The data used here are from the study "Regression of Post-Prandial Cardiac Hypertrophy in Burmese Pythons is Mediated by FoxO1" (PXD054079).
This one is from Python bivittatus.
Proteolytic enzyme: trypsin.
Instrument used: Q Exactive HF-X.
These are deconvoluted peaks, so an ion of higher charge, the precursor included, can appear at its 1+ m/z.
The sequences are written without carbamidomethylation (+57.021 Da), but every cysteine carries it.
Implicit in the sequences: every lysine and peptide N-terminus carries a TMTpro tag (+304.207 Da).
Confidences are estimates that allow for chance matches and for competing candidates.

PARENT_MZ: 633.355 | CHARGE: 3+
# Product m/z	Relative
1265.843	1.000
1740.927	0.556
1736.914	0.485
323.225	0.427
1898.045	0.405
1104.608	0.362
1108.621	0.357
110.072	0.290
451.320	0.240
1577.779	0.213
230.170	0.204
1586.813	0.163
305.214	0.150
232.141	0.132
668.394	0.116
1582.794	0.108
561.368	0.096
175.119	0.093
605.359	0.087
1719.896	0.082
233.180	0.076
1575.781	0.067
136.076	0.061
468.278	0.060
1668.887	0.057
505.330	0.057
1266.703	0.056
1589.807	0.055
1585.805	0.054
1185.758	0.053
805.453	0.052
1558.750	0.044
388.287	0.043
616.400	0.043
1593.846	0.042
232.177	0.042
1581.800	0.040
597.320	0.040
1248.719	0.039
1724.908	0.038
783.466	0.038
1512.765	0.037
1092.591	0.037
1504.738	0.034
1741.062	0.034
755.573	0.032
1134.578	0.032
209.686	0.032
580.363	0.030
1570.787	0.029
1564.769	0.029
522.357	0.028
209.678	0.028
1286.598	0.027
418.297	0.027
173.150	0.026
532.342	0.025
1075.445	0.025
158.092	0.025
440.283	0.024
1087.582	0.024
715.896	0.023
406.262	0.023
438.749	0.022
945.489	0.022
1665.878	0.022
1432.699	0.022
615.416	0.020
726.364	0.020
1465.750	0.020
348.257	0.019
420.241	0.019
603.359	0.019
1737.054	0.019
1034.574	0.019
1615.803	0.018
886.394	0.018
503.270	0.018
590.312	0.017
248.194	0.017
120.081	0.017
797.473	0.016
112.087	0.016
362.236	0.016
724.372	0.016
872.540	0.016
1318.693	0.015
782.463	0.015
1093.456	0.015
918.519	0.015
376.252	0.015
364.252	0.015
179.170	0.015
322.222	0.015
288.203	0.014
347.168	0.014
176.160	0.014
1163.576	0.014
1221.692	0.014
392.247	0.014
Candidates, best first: {"YEECKEK": "fairly confident"}
Bond coverage: 6 of 6 | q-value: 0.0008 | Taxon: Python bivittatus | Observed mass: 1897.043 Da
Peak identities:
451.320: y1 +K
580.363: y2 +E
715.896: y6^2+
468.278: b1 +Y
597.320: b2 +E
726.364: b3 +E
886.394: b4 +C
1318.693: b5 +K
724.372: b6^2+ +E
440.283: a1
1898.045: prec
136.076: immonium Y
305.214: tag ion